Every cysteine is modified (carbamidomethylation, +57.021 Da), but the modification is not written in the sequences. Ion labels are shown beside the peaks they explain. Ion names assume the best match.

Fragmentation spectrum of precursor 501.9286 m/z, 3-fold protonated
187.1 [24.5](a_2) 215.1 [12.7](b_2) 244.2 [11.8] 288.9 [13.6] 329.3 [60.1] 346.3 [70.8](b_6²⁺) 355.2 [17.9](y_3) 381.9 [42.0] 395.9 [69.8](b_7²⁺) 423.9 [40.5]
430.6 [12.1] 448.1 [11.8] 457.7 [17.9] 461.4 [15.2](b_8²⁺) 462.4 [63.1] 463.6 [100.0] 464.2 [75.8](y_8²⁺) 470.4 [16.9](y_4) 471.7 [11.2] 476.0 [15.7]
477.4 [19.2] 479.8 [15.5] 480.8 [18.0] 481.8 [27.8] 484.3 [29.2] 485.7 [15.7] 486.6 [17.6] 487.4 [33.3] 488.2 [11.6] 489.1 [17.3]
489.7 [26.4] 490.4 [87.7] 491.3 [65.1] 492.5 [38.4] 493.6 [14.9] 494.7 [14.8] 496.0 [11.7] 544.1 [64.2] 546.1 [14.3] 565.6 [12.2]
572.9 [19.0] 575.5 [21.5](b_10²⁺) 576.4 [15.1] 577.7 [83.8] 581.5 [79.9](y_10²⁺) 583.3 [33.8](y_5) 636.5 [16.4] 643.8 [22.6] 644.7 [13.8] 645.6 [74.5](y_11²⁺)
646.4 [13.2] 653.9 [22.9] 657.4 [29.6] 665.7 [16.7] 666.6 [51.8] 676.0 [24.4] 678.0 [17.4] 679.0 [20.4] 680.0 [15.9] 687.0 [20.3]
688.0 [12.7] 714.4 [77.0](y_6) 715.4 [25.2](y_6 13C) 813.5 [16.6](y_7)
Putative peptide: DVKPHNVMIDHAK
Reliability: confident
PTMs: none
Molecular formula: C65H106N20O19S
Precursor mass error: -1.6 ppm
Intensity explained: 32%
Protein: non-specific serine/threonine protein kinase (CHLRE_14g619166v5, A0A2K3CXV1)
Protein positions: 166-178
Species: Chlamydomonas reinhardtii
Neutral mass: 1502.764 Da
Order not fixed by the main ion series: D1-V2, P4-H5, H11-K13

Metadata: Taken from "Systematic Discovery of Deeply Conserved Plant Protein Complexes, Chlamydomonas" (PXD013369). The sample originates from Chlamydomonas reinhardtii. The sample: run type: fraction series; strain: UTEX 2337 (cell wall-less); material: whole cells; extract: nuclear extract (CelLytic PN kit); method: size exclusion fractionation (BioSep-SEC-s4000), Orbitrap Fusion; fraction: 27. Digest: trypsin. The fragment scans are low resolution (about ±0.5 m/z).